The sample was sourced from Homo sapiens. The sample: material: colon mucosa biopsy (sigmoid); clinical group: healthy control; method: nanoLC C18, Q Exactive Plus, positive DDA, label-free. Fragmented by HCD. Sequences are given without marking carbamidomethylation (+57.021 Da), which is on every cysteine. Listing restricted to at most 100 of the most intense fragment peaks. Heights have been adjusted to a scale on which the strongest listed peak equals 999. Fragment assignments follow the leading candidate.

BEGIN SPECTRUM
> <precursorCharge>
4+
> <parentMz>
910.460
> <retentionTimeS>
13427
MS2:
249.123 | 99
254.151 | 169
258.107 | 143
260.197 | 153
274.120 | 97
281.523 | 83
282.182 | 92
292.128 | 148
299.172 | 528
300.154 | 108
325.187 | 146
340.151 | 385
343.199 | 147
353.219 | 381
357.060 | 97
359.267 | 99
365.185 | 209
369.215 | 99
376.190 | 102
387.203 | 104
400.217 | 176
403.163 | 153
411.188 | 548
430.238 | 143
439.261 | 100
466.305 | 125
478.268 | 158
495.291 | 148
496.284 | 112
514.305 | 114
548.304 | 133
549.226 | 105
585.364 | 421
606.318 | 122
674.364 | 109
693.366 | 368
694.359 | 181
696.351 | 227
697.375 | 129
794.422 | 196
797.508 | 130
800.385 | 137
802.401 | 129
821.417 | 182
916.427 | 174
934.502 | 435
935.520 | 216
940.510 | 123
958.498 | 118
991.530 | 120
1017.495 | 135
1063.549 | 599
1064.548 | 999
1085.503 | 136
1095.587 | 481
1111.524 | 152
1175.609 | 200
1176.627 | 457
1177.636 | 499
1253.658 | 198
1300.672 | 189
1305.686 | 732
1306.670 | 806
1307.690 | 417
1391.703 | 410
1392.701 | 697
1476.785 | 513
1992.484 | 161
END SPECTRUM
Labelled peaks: 365.185 -> y3+ +SMK | 478.268 -> y4+ +L | 606.318 -> y5+ +Q | 693.366 -> y6+ +S | 821.417 -> y7+ +Q | 934.502 -> y8+ +L | 1063.549 -> y9+ +E | 1176.627 -> y10+ +I | 1305.686 -> y11+ +E | 1175.609 -> b10+ | 387.203 -> a3+ | 325.187 -> int IQT-H2O | 343.199 -> int IQT | 1177.636 -> y10+ 13C
Best hit: (ac)-MIQTSKTEITDLRRTM(ox)QELEIELQSQLSMK (confidence 60%) / (ac)-M(ox)IQTSKTEITDLRRTMQELEIELQSQLSMK (confidence 25%)
Protein's organism: Homo sapiens
Precursor neutral mass: 3637.811 Da